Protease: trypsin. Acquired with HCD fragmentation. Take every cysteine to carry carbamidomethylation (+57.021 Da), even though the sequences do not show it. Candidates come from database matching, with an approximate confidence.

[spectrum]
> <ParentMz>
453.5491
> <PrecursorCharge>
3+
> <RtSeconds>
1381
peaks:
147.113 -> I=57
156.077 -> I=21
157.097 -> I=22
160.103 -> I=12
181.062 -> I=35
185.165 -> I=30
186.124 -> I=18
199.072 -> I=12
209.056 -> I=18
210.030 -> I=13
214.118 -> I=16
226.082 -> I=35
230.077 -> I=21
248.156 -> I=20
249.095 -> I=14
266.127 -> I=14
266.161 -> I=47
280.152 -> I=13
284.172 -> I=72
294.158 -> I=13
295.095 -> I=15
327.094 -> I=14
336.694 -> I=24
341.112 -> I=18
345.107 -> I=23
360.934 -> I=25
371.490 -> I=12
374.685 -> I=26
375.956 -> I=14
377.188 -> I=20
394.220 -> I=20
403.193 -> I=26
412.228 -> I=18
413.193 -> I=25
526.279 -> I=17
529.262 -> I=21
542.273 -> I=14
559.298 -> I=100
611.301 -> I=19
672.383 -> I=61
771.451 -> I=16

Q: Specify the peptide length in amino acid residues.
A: Residue count: 11.

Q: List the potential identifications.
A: ENDDNVLFQHK
Confidence in the match: 99%

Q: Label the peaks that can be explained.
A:
* 147.113 = y1
* 284.172 = y2
* 412.228 = y3
* 559.298 = y4
* 280.152 = y4++
* 672.383 = y5
* 336.694 = y5++
* 771.451 = y6
* 266.161 = y2-H2O
* 394.220 = y3-H2O
* 542.273 = y4-NH3
* 226.082 = b2-H2O
* 341.112 = b3-H2O
* 186.124 = internal NV-CO
* 214.118 = internal NV
* 230.077 = internal ND
* 266.127 = internal QH
* 345.107 = internal NDD
* 413.193 = internal FQH
* 526.279 = internal LFQH